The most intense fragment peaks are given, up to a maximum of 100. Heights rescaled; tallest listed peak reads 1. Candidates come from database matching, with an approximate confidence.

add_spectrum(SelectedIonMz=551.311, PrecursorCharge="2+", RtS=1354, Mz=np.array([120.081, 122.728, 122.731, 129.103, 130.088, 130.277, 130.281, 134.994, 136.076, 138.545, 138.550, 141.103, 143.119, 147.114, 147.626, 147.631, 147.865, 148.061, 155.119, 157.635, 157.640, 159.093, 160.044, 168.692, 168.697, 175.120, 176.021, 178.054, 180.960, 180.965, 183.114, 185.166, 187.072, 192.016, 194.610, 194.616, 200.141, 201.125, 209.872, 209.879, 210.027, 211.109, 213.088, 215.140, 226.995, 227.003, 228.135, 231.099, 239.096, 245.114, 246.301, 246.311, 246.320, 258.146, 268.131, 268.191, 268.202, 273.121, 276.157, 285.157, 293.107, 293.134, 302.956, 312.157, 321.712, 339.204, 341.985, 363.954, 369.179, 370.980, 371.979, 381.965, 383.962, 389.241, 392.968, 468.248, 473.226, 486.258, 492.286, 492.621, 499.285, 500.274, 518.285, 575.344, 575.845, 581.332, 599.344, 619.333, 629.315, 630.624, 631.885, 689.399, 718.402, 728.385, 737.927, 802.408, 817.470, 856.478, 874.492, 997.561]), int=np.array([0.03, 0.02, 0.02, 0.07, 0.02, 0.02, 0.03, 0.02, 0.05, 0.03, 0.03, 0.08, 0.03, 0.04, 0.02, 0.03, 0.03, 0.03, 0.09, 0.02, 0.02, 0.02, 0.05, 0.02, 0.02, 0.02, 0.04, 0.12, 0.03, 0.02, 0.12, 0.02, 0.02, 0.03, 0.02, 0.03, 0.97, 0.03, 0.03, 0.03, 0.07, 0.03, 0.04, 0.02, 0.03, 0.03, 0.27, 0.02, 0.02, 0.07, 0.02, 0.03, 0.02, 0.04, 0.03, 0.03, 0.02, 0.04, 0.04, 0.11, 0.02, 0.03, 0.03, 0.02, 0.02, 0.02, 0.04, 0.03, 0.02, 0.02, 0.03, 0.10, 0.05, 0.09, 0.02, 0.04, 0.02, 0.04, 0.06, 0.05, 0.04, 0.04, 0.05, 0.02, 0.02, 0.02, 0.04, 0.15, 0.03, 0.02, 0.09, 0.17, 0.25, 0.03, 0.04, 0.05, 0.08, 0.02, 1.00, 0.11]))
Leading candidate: NIGVVTELEK, 99%
Formula: C48H84N12O17
Protein match: Benzoyl-CoA reductase subunit BadG (KsCSTR_15220, Q1Q1I6)
Residues: 220-229
Organism: Kuenenia stuttgartiensis
Order not fixed by the main ion series: N1-I2
Marked peaks: y1-18 (129.10) | y1-17 (130.09) | y1 (147.11) | internal-VT-18 (183.11) | a2 (200.14) | internal-VT (201.13) | b2-17 (211.11) | internal-TE-18 (213.09) | b2 (228.14) | internal-TE (231.10) | y2-18 (258.15) | b3-17 (268.13) | y2 (276.16) | b3 (285.16) | y3 (389.24) | internal-TELE (473.23) | y4-18 (500.27) | y4 (518.29) | y5 (619.33) | y6 (718.40) | y7 (817.47) | y8-18 (856.48) | y8 (874.49)

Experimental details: The sample derives from Candidatus Kuenenia stuttgartensis. Cell extract of the anammox bacterium Kuenenia stuttgartiensis strain CSTR1 was separated by size exclusion chromatography into 0.5 mL fractions. Each fraction and the crude extract were analysed by shotgun proteomics to map protein elution profiles. The sample: run type: fraction series; strain: CSTR1; material: cell extract; extract: size exclusion fraction F4 (0.5 mL); fraction: F4. The sample was digested using trypsin. The measurements used Orbitrap Fusion as the mass spectrometer and HCD for fragmentation.